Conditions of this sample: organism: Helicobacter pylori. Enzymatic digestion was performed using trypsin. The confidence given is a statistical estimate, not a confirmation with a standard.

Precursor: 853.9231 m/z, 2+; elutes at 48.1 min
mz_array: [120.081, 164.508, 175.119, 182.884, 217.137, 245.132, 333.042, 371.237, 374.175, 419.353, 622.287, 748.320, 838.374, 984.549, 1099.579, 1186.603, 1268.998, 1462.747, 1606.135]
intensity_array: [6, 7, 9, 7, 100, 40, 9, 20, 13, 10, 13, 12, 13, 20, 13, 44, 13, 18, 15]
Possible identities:
#1 MIEFSDEDLQKPVR | firm, 99%
Mods: none; Chemical formula: C74H119N19O25S; Calculated monoisotopic mass: 1705.8345 Da; Explained intensity: 69%; Bonds covered: 7 of 13; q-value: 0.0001; Observed mass: 1705.832 Da
Peak assignments: 120.081 -> immonium F | 175.119 -> y1 | 217.137 -> a2 | 245.132 -> b2 | 371.237 -> y3 | 374.175 -> b3 | 984.549 -> y8 | 1099.579 -> y9 | 1186.603 -> y10